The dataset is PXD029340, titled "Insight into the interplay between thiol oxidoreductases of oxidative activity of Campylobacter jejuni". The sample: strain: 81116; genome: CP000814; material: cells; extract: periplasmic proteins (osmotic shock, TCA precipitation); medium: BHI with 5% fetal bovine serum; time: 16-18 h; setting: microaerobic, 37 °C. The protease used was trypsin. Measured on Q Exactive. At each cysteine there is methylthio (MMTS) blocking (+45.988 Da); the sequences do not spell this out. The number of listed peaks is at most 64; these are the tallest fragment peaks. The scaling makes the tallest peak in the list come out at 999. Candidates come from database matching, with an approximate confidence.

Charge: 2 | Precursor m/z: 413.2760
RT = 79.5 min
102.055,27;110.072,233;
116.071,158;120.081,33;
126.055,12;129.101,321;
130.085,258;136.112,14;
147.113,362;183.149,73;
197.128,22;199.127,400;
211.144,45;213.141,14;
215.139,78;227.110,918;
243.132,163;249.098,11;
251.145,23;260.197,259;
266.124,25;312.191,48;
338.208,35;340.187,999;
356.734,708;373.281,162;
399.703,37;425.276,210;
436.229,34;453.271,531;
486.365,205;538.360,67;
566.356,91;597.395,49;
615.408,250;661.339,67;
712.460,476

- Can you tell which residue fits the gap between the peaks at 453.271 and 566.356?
  The spacing of 113.085 matches leucine or isoleucine (L/I), whose residue mass is 113.084.

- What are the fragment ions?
  147.113 → y1 +K
260.197 → y2 +I
373.281 → y3 +I
486.365 → y4 +I
615.408 → y5 +E
712.460 → y6 +P
356.734 → y6²⁺
211.144 → b2 +IP
340.187 → b3 +E
453.271 → b4 +I
566.356 → b5 +I
129.101 → y1-H2O
130.085 → y1-NH3
597.395 → y5-H2O
183.149 → a2
312.191 → a3
425.276 → a4
538.360 → a5
215.139 → internal-EI-CO
243.132 → internal-EI
102.055 → imm(E)

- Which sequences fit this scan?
  IPEIIIK
How sure: 0.99

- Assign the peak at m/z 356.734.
  Peak at m/z 356.734, assigned y6²⁺: the last 6 residues (PEIIIK), charge 2+.

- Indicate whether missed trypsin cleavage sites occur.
  There are none.

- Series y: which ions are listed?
  y1, y2, y3, y4, y5 and y6.

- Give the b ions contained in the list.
  b2, b3, b4 and b5.